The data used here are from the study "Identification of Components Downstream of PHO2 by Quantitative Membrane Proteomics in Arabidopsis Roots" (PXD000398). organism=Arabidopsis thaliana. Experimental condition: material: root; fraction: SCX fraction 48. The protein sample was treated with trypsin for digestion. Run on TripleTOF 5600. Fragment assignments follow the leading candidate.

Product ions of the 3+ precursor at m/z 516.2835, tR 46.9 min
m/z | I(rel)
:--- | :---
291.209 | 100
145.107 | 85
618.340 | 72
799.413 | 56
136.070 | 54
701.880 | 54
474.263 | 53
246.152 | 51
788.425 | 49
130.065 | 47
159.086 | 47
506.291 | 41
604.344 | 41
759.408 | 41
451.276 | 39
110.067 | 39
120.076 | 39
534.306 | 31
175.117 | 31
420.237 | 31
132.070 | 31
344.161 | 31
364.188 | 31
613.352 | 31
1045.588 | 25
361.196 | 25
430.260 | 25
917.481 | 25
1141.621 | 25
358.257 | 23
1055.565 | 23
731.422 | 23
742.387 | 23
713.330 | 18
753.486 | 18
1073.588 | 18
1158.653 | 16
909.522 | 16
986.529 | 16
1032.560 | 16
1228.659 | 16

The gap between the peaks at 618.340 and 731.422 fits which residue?
The gap comes to 113.082. The residue that fits is leucine or isoleucine (L/I), residue mass 113.084.

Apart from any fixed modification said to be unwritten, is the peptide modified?
Yes. To be listed: an iTRAQ 4-plex tag on the N-terminus.

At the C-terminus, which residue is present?
Arginine (R)

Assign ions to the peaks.
175.117 [y1 +R], 361.196 [y2 +W], 618.340 [y5 +GSL], 731.422 [y6 +I], 917.481 [y8 +EG], 246.152 [b1 +[iTRAQ4plex]-T], 759.408 [b5], 986.529 [b8 +GIG], 1073.588 [b9 +S], 613.352 [b4-NH3], 742.387 [b5-NH3], 799.413 [b6-NH3], 1055.565 [b9-H2O], 145.107 [tag ion]

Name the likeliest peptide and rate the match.
[iTRAQ4plex]-TIRDEGIGSLWR [very high, 99%]

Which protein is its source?
ADP,ATP carrier protein 2, mitochondrial (AAC2, P40941), residues 138 to 149 (other genes whose proteins hold it: 2).

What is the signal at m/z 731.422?
At m/z 731.422 the ion is y6, which denotes the last 6 residues (IGSLWR), charge 1+.